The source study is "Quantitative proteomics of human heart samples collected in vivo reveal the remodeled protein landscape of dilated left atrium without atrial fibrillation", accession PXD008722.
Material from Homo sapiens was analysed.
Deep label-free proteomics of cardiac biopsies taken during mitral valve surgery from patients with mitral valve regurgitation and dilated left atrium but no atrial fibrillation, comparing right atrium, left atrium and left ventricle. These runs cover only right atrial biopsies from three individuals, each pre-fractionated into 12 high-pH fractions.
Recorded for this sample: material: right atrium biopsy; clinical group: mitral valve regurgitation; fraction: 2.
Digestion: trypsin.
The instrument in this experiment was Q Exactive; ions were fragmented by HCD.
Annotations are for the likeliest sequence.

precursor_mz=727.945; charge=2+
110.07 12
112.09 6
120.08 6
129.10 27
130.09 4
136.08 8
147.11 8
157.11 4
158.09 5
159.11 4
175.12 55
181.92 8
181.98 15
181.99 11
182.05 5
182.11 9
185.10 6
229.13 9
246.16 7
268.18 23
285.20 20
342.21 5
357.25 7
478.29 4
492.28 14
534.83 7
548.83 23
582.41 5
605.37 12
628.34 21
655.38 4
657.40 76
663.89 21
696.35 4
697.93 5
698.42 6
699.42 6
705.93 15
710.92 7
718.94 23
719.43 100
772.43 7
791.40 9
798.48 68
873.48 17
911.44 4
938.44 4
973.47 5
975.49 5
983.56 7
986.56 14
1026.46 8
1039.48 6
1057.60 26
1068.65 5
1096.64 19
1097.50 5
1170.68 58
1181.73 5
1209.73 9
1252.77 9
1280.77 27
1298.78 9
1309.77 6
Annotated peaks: y1 at 175.12 | y2 at 246.16 | y6 at 657.40 | y7 at 772.43 | y8 at 873.48 | y9 at 986.56 | y10 at 1057.60 | y11 at 1170.68 | y12 2+ at 663.89 | b2 at 285.20 | b5 at 582.41 | b7 at 798.48 | b9 at 983.56 | b9 2+ at 492.28 | b10 at 1096.64 | b10 2+ at 548.83 | b11 at 1209.73 | b11 2+ at 605.37 | b12 at 1280.77 | y1-H2O at 157.11 | y1-NH3 at 158.09 | y2-NH3 at 229.13 | y3-NH3 at 342.21 | y12-NH3 at 1309.77 | y12-NH3 2+ at 655.38 | b2-NH3 at 268.18 | a10 at 1068.65 | a11 at 1181.73 | a12 at 1252.77 | prec-H2O 2+ at 718.94 | prec-NH3 2+ at 719.43 | Imm-R-NH3 at 112.09
Top hit: KRIALTDNALIAR
Probability: 99%
Not ruled out: none
Mods: none; Calculated mass: 1453.8729 Da; Matched intensity: 73%; Backbone bonds with an ion: 11 of 12; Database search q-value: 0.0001; From protein: Large ribosomal subunit protein uL30 (RPL7, P18124); Residues: 165-177; Organism: Homo sapiens; Precursor neutral mass: 1453.875 Da